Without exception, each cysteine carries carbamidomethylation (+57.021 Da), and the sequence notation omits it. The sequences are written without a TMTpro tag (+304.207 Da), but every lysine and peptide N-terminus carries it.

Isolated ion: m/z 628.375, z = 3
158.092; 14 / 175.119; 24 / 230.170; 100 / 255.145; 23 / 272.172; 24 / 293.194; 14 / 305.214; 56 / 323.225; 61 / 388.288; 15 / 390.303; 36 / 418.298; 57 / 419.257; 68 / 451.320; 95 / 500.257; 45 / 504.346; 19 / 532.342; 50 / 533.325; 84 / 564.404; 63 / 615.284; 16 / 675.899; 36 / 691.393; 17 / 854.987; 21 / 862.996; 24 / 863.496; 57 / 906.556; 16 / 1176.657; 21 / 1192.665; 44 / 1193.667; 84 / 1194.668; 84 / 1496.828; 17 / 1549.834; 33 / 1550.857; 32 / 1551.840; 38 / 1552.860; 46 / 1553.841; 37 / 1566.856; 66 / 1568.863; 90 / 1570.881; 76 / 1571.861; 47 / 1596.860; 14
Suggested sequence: IDGTERETILK
Assignment confidence: almost certain, 99%
Also possible: none close
Elemental formula: C70[13C]14H145N17[15N]4O26 | Matched intensity: 28% | Bond coverage: 6 of 10
Peak identities: intact tag (305.214), a1 (390.303), b1 (418.298), y1 (451.320), y6++ (532.342), b2 (533.325), y2 (564.404), y9++ (675.899), b4 (691.393)

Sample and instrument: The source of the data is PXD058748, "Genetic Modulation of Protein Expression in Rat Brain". Organism(s): Rattus norvegicus. Experimental condition: material: whole brain. Protein digestion was performed with trypsin. Spectra were acquired by HCD fragmentation; the instrument was Orbitrap Fusion.